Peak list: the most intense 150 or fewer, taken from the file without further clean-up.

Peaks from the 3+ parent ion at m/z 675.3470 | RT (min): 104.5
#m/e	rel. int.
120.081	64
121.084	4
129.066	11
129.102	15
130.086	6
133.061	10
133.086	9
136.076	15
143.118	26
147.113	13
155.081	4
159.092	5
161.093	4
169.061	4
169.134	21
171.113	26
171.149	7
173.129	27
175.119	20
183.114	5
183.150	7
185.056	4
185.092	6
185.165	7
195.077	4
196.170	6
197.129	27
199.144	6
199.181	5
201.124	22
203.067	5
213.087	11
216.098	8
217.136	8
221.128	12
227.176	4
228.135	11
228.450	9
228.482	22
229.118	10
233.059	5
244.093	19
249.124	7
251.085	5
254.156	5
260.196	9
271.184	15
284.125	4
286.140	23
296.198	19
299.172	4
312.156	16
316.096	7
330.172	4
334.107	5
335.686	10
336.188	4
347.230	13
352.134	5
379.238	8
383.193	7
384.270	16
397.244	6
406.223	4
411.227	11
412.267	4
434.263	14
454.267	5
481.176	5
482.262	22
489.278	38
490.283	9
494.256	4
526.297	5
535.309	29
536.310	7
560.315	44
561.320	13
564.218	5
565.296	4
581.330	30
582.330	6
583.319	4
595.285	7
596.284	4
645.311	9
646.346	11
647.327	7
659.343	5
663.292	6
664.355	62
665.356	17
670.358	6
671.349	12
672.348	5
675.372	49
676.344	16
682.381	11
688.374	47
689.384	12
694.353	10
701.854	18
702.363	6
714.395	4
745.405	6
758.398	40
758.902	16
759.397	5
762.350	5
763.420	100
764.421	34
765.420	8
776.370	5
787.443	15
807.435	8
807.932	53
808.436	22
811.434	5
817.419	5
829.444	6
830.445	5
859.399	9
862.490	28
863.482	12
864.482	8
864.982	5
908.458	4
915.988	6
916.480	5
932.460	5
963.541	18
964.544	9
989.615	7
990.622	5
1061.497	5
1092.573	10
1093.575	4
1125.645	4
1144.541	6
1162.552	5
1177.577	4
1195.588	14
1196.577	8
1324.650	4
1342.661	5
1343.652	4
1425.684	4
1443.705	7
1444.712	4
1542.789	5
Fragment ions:
147.113: y1 +K
260.196: y2 +L
347.230: y3 +S
434.263: y4 +S
535.309: y5 +T
664.355: y6 +E
763.420: y7 +V
862.490: y8 +V
963.541: y9 +T
1092.573: y10 +E
1195.588: y11 +C
1342.661: y12 +F
1443.705: y13 +T
1542.789: y14 +V
171.113: b2 +VA
286.140: b3 +D
383.193: b4 +P
482.262: b5 +V
581.330: b6 +V
682.381: b7 +T
829.444: b8 +F
932.460: b9 +C
1061.497: b10 +E
1162.552: b11 +T
129.102: y1-H2O
130.086: y1-NH3
646.346: y6-H2O
647.327: y6-NH3
745.405: y7-H2O
1177.577: y11-H2O
1324.650: y12-H2O
1425.684: y13-H2O
811.434: b8-H2O
1144.541: b11-H2O
143.118: a2
454.267: a5
169.134: internal-PV-CO
171.149: internal-VV-CO
173.129: internal-VT-CO
183.114: internal-VT-H2O
185.092: internal-DP-CO
197.129: internal-PV
199.144: internal-VV
201.124: internal-VT
213.087: internal-DP
221.128: internal-TF-CO
229.118: internal-VE
233.059: internal-CE
249.124: internal-TF
251.085: internal-FC
284.125: internal-ADP
296.198: internal-PVV
312.156: internal-DPV
316.096: internal-CET-H2O
334.107: internal-CET
352.134: internal-TFC
397.244: internal-PVVT
411.227: internal-DPVV
481.176: internal-TFCE
120.081: imm. F
121.084: imm. F 13C
536.310: y5 13C
582.330: b6 13C
665.356: y6 13C
764.421: y7 13C
765.420: y7 13C2
830.445: b8 13C
964.544: y9 13C
1093.575: y10 13C
1444.712: y13 13C
Match: VADPVVTFCETVVETSSLK 99%
Chemical formula: C89H146N20O31S; Calculated monoisotopic mass: 2023.0184 Da; Mass error: +0.4 ppm; Protein match: 116 kDa U5 small nuclear ribonucleoprotein component (EFTUD2, Q15029); Protein's organism: Homo sapiens

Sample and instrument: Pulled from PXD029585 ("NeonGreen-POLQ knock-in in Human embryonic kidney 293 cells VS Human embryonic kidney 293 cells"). This sample is of Homo sapiens origin. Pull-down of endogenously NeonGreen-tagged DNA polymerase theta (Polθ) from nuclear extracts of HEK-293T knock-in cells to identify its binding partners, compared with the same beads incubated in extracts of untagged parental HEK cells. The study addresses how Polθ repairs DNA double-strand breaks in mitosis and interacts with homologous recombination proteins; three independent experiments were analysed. The sample: strain: HEK-293T; material: nuclear extract; extract: mNeonGreen-Trap immunoprecipitation. The sample was digested using trypsin. Instrument used: Orbitrap Exploris 480. Fragmentation used: HCD.